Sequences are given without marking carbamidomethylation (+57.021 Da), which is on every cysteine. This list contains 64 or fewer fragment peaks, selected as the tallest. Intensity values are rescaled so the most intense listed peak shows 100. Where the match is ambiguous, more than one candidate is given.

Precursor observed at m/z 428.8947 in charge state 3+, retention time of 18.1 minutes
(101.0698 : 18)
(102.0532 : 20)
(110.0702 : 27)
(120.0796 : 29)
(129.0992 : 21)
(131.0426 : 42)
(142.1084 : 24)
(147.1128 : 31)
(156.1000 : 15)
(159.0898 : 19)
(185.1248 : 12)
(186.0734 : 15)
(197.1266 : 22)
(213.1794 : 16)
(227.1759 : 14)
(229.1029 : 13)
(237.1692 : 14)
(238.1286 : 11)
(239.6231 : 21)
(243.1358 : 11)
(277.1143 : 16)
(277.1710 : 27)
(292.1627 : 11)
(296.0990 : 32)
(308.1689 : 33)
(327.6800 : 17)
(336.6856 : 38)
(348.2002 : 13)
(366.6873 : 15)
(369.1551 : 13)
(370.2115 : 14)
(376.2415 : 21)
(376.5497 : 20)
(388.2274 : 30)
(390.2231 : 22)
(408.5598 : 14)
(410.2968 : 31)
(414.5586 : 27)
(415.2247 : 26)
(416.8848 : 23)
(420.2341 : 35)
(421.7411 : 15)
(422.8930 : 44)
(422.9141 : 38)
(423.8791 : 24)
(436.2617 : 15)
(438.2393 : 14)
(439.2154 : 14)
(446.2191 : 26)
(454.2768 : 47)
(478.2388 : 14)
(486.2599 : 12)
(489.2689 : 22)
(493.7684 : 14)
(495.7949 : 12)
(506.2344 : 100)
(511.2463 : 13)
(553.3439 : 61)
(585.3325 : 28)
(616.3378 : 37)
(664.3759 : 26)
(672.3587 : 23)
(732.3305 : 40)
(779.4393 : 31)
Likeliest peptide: [+43.0058]-DHPLPEVAHVK (confidence 80%)
Observed mass: 1283.662 Da
Peak labels:
y1	147.11
y4	454.28
y5	553.34
y7	779.44
y7^2+	390.22
b2	296.10
b4	506.23
b6	732.33
y6-H2O	664.38
b9-H2O^2+	511.25
a1	131.04
a4	478.24
precursor-H2O^3+	422.89
int(VAH)	308.17
int(HPL)	348.20
E immonium	102.05
H immonium	110.07

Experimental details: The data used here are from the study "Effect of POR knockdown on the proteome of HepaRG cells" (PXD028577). organism=Homo sapiens. Proteomic effects of CRISPR/Cas9-mediated POR knockdown in the human hepatic cell line HepaRG were studied. Two independent POR knockdown lines were compared with a vector control line using label-free LC-MS/MS, with three biological replicates each. Sample details: strain: HepaRG; material: differentiated HepaRG cells. Protein cleavage by trypsin. Spectra from 6550 iFunnel Q-TOF LC/MS.